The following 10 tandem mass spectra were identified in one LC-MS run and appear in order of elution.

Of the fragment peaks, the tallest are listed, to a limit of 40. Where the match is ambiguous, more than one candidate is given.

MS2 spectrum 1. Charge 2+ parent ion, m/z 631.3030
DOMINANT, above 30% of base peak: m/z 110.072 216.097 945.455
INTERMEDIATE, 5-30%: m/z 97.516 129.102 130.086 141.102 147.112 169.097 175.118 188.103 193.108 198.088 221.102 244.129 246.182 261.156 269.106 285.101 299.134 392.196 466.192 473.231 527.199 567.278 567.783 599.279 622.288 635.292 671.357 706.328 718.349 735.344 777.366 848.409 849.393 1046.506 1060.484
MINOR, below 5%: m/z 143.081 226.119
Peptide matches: {"NTTPAAANNMTR": "99%"}
Mods: none; Elemental formula: C49H84N18O19S; Precursor error: +2.7 ppm; Bonds covered: 7 of 11
Fragment annotation:
mz,ion
945.455,y9
216.097,b2
473.231,y9++
777.366,y7
848.409,y8
706.328,y6
299.134,b3-H2O
198.088,b2-H2O
169.097,internal-PA
175.118,y1
141.102,internal-PA-CO
188.103,a2
1046.506,y10
635.292,y5
143.081,internal-AA

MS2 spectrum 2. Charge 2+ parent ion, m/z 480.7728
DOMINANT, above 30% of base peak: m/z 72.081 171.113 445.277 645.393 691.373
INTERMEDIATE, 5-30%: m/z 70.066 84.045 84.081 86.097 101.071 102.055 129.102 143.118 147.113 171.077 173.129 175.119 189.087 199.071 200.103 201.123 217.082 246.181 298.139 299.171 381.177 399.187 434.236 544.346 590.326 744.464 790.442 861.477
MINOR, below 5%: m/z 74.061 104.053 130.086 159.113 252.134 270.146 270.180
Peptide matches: {"ESVTVAQVK": "99%"}
Mods: none; Elemental formula: C41H73N11O15; Precursor error: +2.4 ppm; Bonds covered: 6 of 8
Fragment annotation:
mz,ion
72.081,immonium V
445.277,y4
171.113,internal-VA
645.393,y6
173.129,internal-VT-CO
544.346,y5
201.123,internal-VT
143.118,internal-VA-CO
199.071,b2-H2O
147.113,y1
129.102,y1-H2O
246.181,y2
217.082,b2
399.187,b4-H2O
102.055,a1
200.103,internal-AQ
744.464,y7
299.171,internal-VAQ
189.087,a2
298.139,b3-H2O
84.045,immonium E-H2O
101.071,immonium Q
84.081,immonium K-NH3
130.086,y1-NH3
74.061,immonium T

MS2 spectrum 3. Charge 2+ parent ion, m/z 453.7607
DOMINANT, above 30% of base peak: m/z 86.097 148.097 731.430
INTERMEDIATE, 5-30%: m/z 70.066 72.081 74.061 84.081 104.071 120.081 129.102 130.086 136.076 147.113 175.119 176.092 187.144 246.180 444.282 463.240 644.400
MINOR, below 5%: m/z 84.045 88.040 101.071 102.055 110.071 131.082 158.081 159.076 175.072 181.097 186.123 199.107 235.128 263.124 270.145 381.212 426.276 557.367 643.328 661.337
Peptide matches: {"MAFLPSLK": "90%"}
Mods: none; Elemental formula: C43H71N9O10S; Precursor error: +2.6 ppm; Bonds covered: 3 of 7
Fragment annotation:
mz,ion
86.097,immonium L/I
444.282,y4
129.102,y1-H2O
147.113,y1
84.081,immonium K-NH3
130.086,y1-NH3
70.066,immonium P
463.240,b4
120.081,immonium F
557.367,y5
426.276,y4-H2O

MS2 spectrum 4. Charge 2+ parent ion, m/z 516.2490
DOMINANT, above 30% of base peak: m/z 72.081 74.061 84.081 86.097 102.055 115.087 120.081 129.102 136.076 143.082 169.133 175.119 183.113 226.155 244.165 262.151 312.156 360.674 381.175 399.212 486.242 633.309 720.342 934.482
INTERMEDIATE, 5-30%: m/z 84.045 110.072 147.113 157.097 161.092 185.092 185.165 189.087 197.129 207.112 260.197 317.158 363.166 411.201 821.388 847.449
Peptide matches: {"[Gln->pyro-Glu]-QVTSFSHSR": "99%"}
Mods: cyclisation to pyroglutamate on the N-terminus; Elemental formula: C44H66N14O15; Precursor error: +0.2 ppm; Bonds covered: 7 of 8
Fragment annotation:
mz,ion
486.242,y4
74.061,immonium T
72.081,immonium V
633.309,y5
720.342,y6
183.113,a2
120.081,immonium F
262.151,y2
399.212,y3
360.674,y6++
312.156,b3
381.175,b4-H2O
175.119,y1
411.201,y7++
161.092,internal-TS-CO
821.388,y7
84.045,a1
189.087,internal-TS
110.072,immonium H
317.158,y5++

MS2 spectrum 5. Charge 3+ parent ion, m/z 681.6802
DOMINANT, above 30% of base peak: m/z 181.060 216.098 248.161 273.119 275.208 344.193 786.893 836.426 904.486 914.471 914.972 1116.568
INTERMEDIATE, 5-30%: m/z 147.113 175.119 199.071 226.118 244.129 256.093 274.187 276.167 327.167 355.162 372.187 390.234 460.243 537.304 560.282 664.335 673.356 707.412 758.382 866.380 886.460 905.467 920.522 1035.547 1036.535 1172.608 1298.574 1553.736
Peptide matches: {"SQGVVGSQQHDNVGLFDKK": "99%"}
Mods: none; Elemental formula: C87H139N27O30; Precursor error: +0.3 ppm; Bonds covered: 13 of 18
Fragment annotation:
mz,ion
216.098,b2
914.972,y17++ isotope
836.426,y15++
273.119,b3
914.471,y17++
786.893,y14++
275.208,y2
344.193,a4
372.187,b4
1172.608,y10
147.113,y1
707.412,y6
199.071,b2-NH3
537.304,y4
905.467,y17-H2O++
1035.547,y9
256.093,b3-NH3
244.129,internal-DK
355.162,b4-NH3
390.234,y3
920.522,y8
758.382,y13++

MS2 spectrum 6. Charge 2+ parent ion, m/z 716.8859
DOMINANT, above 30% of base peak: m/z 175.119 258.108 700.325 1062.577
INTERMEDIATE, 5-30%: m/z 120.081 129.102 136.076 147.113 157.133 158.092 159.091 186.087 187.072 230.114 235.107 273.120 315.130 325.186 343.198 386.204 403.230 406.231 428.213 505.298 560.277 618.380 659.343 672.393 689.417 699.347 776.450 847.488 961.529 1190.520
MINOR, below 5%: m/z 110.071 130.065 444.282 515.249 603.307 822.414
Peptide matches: {"ADAITNASAIVGTTK": "99%"}
Mods: none; Elemental formula: C60H105N17O23; Precursor error: +0.2 ppm; Bonds covered: 11 of 14
Fragment annotation:
mz,ion
258.108,b3
1062.577,y11
776.450,y8
961.529,y10
129.102,y1-H2O
406.231,y4
672.393,y7-NH3
847.488,y9
505.298,y5
187.072,b2
343.198,internal-ASAI
230.114,a3
689.417,y7
273.120,internal-NAS
618.380,y6
147.113,y1

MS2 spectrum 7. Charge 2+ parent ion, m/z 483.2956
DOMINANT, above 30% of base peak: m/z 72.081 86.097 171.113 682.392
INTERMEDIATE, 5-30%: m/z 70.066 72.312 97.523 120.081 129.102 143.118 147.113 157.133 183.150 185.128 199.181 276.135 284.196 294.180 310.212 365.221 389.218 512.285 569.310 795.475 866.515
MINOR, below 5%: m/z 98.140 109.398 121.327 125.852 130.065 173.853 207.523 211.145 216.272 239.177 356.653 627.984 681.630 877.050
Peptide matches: {"VAILGFAFK": "99%"}
Mods: none; Elemental formula: C49H76N10O10; Precursor error: +2.1 ppm; Bonds covered: 8 of 8
Fragment annotation:
mz,ion
86.097,immonium L/I
72.081,immonium V
171.113,b2
682.392,y6
143.118,a2
569.310,y5
795.475,y7
120.081,immonium F
294.180,y2
866.515,y8
129.102,y1-H2O
147.113,y1
276.135,internal-GFA
284.196,b3
365.221,y3
389.218,internal-LGFA
157.133,internal-AI-CO
512.285,y4
185.128,internal-AI

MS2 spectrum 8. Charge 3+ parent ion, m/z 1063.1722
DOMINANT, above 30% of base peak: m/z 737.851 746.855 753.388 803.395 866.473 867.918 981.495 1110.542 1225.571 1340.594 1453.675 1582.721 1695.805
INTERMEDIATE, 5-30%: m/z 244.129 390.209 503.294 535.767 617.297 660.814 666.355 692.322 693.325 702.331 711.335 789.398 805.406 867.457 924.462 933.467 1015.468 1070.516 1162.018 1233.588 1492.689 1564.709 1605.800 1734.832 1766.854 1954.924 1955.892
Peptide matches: {"KDFETAIQHYSTAIEIDDEDISYLTNR": "99%"}
Mods: none; Elemental formula: C139H211N35O51; Precursor error: -1.4 ppm; Bonds covered: 20 of 26
Fragment annotation:
mz,ion
1340.594,y11
1582.721,y13
1453.675,y12
753.388,y6
867.918,b15++
1225.571,y10
746.855,b13++
866.473,y7
737.851,b13-H2O++
1110.542,y9
981.495,y8
803.395,b14++
1695.805,y14
666.355,y5
390.209,y3
933.467,b8
503.294,y4
805.406,b7
1954.924,y17
1605.800,b14
702.331,b12-H2O++
535.767,b9++
1734.832,b15
711.335,b12++
244.129,b2
617.297,b10++
1766.854,y15
1564.709,y13-H2O
1070.516,b9
924.462,b16++
660.814,b11++
692.322,b6
1233.588,b10

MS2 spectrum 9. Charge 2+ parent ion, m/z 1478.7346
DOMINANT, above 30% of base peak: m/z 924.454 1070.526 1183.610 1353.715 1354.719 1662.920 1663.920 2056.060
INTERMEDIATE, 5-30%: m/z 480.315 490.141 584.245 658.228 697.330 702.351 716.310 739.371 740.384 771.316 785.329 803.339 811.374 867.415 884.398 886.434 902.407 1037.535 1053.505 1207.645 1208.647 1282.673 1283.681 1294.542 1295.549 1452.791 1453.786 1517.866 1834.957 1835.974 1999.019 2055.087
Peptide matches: {"LLSDDGDSVGYGDPLVAVLPSFHDINIQ": "90%"}
Mods: none; Elemental formula: C132H202N32O45; Precursor error: +1.5 ppm; Bonds covered: 12 of 27
Fragment annotation:
mz,ion
1070.526,y9
1663.920,y15 isotope
1354.719,y12 isotope
1183.610,y10
1353.715,y12
1662.920,y15
697.330,internal-PSFHDI
739.371,y6
884.398,b9-H2O
1453.786,y13 isotope
1295.549,b13 isotope
1283.681,y11 isotope
584.245,internal-PSFHD
1294.542,b13
1282.673,y11
1053.505,y9-NH3
1834.957,y17
902.407,b9
716.310,b7
785.329,b8-H2O
1452.791,y13
803.339,b8
886.434,y7
480.315,internal-PLVAV

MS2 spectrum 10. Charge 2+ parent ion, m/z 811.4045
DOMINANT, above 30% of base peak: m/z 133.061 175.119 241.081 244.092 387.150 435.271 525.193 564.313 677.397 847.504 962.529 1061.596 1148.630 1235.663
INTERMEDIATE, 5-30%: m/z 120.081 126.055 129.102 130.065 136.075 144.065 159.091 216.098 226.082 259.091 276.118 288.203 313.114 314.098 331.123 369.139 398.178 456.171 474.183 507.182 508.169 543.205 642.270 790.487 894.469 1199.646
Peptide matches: {"[Acetyl]-TDQSSVDGILEFLR": "99%"}
Mods: acetylation on the N-terminus; Elemental formula: C70H112N18O26; Precursor error: -3.1 ppm; Bonds covered: 13 of 13
Fragment annotation:
mz,ion
962.529,y8
244.092,internal-DQ
847.504,y7
1148.630,y10
677.397,y5
1235.663,y11
175.119,y1
241.081,b2-H2O
1061.596,y9
435.271,y3
387.150,b3
564.313,y4
474.183,b4
456.171,b4-H2O
120.081,immonium F
543.205,b5-H2O
288.203,y2
369.139,b3-H2O
642.270,b6-H2O
331.123,internal-DQS
144.065,b1
790.487,y6
259.091,b2
313.114,internal-DQS-H2O
216.098,internal-QS

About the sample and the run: The sample analysed here came from Arabidopsis thaliana. The study asks which proteins are near the Arabidopsis FRIENDLY (FMT) protein during translation, using TurboID proximity labelling. Seedlings expressing Turbo-FMT or the Turbo-YFP control were labelled with biotin, with or without prior cycloheximide to block translation. Biotinylated proteins were purified and identified by LC-MS/MS. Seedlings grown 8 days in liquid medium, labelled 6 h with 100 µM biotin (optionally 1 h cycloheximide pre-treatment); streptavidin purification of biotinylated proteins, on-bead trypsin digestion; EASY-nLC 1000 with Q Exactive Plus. Recorded for this sample: material: seedlings; time: 8 days growth, 6 h biotin labelling; medium: liquid medium; extract: streptavidin-purified biotinylated proteins, on-bead trypsin digest. Protease for the digest: trypsin. The spectra were recorded on Q Exactive Plus.